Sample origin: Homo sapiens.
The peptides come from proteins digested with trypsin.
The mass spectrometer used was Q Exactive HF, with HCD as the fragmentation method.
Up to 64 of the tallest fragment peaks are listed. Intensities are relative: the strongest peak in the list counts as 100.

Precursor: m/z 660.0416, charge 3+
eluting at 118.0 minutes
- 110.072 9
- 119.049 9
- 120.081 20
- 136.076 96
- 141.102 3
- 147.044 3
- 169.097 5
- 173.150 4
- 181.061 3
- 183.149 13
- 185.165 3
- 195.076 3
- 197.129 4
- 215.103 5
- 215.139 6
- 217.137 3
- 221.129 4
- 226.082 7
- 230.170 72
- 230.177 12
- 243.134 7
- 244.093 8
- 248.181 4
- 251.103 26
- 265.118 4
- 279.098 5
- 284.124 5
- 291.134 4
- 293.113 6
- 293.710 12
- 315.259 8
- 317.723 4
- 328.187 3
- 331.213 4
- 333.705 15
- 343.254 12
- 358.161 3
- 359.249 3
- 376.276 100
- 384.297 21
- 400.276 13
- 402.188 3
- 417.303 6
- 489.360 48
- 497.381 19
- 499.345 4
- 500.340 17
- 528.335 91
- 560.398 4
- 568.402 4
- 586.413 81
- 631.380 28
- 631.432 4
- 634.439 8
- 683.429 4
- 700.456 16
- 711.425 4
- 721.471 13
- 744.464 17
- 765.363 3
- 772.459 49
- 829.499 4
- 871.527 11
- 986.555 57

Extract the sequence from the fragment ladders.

The precursor m/z of 660.0416 at charge 3+ translates to a neutral mass of 1977.103 Da.

Here is the y series, read from the C-terminus and starting from water plus a proton (19.018):
y1 376.276: +357.258 = K(+229.16)
y2 489.360: +113.084 = L/I
y3 586.413: +97.053 = P
y4 700.456: +114.043 = N
y5 829.499: +129.043 = E
Taking the last y ion from MH+ leaves 1148.61 = residues not identified by this step

Series: b; read from: N-terminus; start: a proton (1.007):
b1 343.254: +342.247 = L/I with the terminal +229.16
b2 400.276: +57.022 = G
b3 528.335: +128.059 = Q
b5 772.459: +244.124 = a gap consistent with F + P, or L/I + M
b6 871.527: +99.068 = V
b7 986.555: +115.028 = D

Joining the ladders at b 986.555 and y 829.499: 163.06 = Y

So far the sequence reads (tmt)-LGQ{244.124}VDYENPLK(tmt), with masses in place of the unread parts. L is written for L/I.

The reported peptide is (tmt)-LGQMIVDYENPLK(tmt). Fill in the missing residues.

Gap 244.124 -> MI (244.125)
Calculated mass 1977.101 Da; observed 1977.103 Da.

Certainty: 99%
Fragment matches: y1 376.276, y2 489.360, y3 586.413, y3 2+ 293.710, y4 700.456, y5 829.499, b1 343.254, b2 400.276, b3 528.335, b5 772.459, b6 871.527, b7 986.555, y1-NH3 359.249, y3-H2O 568.402, y4-NH3 683.429, a1 315.259, a3 500.340, a5 744.464, int. VD 215.103, int. EN-H2O 226.082, int. EN 244.093, int. DY-CO 251.103, int. YE-CO 265.118, int. DY 279.098, int. YE 293.113, int. IVD 328.187, imm. Y 136.076, intact tag 230.170